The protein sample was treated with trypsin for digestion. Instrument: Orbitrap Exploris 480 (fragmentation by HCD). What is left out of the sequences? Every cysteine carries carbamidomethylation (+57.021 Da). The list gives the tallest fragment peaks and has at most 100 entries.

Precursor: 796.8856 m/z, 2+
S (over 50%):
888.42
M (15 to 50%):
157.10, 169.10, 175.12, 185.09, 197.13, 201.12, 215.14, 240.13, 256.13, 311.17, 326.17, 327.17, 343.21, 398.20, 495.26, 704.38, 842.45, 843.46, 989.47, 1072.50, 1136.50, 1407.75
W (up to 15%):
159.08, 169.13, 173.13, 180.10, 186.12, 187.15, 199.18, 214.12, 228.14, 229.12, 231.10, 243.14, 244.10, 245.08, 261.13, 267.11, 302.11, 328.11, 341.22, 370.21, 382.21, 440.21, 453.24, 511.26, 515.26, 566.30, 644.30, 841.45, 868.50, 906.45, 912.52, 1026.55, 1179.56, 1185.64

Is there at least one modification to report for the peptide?
Reportable modification: yes; oxidation on M5.

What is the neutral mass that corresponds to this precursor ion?
1591.757 Da; that is (m/z − 1.00728) times 2.

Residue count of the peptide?
A total of 14 residues.

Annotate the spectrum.
175.12 y1 | 187.15 a2 | 197.13 b2-H2O | 215.14 b2 | 326.17 b3-H2O | 343.21 y3 | 515.26 y5 | 644.30 y6 | 888.42 y8 | 989.47 y9 | 1072.50 y10-CH4SO | 1136.50 y10

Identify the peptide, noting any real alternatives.
#1 LTEIM[+15.9949]TPFEGDAPR (confidence 0.99)

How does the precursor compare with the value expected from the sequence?
That is an error of +0.9 ppm, since the calculated m/z is 796.8849.

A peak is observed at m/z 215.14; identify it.
m/z: 215.14 | Ion: b2 | Description: the first 2 residues (LT), charge 1+

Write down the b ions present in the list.
b2.

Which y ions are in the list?
y1, y3, y5, y6, y8, y9 and y10.